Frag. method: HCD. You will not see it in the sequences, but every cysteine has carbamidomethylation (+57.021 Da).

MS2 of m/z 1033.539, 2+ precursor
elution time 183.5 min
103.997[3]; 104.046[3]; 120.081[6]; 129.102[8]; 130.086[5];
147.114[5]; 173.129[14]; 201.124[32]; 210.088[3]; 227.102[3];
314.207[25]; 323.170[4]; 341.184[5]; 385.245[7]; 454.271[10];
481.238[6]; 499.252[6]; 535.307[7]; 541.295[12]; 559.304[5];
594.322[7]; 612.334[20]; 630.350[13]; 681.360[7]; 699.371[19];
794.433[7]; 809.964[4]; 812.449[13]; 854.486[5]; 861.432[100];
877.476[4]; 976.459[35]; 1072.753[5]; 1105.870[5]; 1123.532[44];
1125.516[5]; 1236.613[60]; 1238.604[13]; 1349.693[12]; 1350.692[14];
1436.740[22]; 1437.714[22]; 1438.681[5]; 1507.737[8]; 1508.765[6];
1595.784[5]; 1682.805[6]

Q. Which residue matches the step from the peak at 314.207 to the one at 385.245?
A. Delta = 71.038; match: alanine (A) (residue mass 71.037).

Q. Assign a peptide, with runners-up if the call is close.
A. TVLASSASILFDPNDSSTLK
Match confidence: almost certain, 99%
Also possible: n/a

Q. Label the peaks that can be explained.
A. {"147.114": "y1", "535.307": "y5", "861.432": "y8", "976.459": "y9", "1123.532": "y10", "1236.613": "y11", "1349.693": "y12", "1436.740": "y13", "201.124": "b2", "314.207": "b3", "385.245": "b4", "559.304": "b6", "630.350": "b7", "129.102": "y1-H2O", "130.086": "y1-NH3", "454.271": "b5-H2O", "541.295": "b6-H2O", "612.334": "b7-H2O", "699.371": "b8-H2O", "812.449": "b9-H2O", "173.129": "a2", "120.081": "imm. F", "1350.692": "y12 13C"}

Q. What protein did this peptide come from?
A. UDP-glucuronosyltransferase 2B10 (UGT2B10, P36537), residues 53 to 72.